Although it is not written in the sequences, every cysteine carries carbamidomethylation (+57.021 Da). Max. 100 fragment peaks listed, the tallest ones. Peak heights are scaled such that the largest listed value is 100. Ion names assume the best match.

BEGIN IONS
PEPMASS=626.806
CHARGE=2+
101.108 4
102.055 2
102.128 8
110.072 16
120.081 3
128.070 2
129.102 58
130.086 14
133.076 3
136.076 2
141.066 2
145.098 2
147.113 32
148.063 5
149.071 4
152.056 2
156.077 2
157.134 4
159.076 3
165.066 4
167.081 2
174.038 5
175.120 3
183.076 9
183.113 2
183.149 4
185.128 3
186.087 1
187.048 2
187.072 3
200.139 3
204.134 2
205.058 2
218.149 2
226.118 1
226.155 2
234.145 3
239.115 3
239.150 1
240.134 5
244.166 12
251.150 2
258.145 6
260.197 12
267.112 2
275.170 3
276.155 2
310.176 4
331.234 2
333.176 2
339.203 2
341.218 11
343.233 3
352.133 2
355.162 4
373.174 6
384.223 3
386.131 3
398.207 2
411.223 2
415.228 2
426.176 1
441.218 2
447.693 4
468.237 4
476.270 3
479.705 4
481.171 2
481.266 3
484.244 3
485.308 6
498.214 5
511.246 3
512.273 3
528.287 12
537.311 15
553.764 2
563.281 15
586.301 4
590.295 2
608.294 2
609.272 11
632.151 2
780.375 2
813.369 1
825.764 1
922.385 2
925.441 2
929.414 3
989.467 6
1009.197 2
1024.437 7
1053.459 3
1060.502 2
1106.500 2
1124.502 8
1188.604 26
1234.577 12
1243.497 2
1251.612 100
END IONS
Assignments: 101.108 a1, 102.055 E immonium, 129.102 y1-18, 130.086 y1-17, 147.113 y1, 183.113 b2-17, 200.139 b2, 260.197 y2, 331.234 y3, 398.207 y7^2, 553.764 b10^2, 922.385 b8, 929.414 b9-64, 1053.459 y9, 1106.500 b10, 1124.502 y10
Suggested sequence: KAEEEM(ox)STALK
P(correct): 0.90
Modified residues: oxidation on M6
Share of listed intensity explained: 25%
Bond coverage: 6 of 10
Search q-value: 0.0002
Protein match: Laminin subunit beta-1 isoform X1 (lamb2l, A0A8M9PDX2)
Residues: 1658-1668
Precursor neutral mass: 1251.597 Da
Order not shown by the fragments: E5-T8

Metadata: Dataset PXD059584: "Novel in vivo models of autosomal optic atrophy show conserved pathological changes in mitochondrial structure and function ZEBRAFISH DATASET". Sample organism: Danio rerio. Conditions of this sample: material: larval heads. The protease used was trypsin. Acquired on Q Exactive. Fragments with a clear isotope pattern were recalculated as singly charged ions.